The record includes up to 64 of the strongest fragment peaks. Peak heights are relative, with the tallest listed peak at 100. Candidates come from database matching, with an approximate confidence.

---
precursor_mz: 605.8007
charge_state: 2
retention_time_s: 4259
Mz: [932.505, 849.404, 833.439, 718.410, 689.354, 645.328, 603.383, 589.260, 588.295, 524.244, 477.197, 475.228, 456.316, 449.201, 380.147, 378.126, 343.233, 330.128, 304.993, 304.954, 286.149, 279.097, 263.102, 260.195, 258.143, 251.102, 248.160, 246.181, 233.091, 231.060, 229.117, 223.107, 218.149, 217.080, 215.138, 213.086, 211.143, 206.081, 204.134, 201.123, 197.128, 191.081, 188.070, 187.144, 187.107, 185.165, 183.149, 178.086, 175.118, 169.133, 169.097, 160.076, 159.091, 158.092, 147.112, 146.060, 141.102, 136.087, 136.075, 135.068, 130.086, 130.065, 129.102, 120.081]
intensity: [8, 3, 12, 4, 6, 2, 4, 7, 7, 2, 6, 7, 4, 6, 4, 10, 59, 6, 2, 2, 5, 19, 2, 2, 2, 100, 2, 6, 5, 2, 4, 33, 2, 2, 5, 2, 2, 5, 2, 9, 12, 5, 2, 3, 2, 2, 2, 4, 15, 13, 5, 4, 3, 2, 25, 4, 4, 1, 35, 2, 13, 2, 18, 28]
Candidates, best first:
* DYVDDFIPVK (0.99)
Mods: none | Molecular formula: C57H83N11O18 | Calculated mass: 1209.5918 Da | Mass error: -4.1 ppm | Share of listed intensity explained: 68% | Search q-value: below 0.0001 | Precursor neutral mass: 1209.587 Da
Peak annotations:
* 147.11 = y1 +K
* 246.18 = y2 +V
* 343.23 = y3 +P
* 456.32 = y4 +I
* 603.38 = y5 +F
* 718.41 = y6 +D
* 833.44 = y7 +D
* 932.51 = y8 +V
* 279.10 = b2 +DY
* 129.10 = y1-H2O
* 130.09 = y1-NH3
* 251.10 = a2
* 169.13 = int. PV-CO
* 183.15 = int. IP-CO
* 197.13 = int. PV
* 211.14 = int. IP
* 231.06 = int. DD
* 263.10 = int. DF
* 330.13 = int. VDD
* 378.13 = int. DDF
* 477.20 = int. VDDF
* 120.08 = F immonium
* 136.08 = Y immonium

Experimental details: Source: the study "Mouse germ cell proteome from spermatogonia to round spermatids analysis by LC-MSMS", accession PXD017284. This sample is of Mus musculus origin. Experimental condition: material: male germ cells; fraction: fraction 1. The proteins were cleaved with trypsin. The fragmentation method was HCD, and the measurements were made on Q Exactive HF.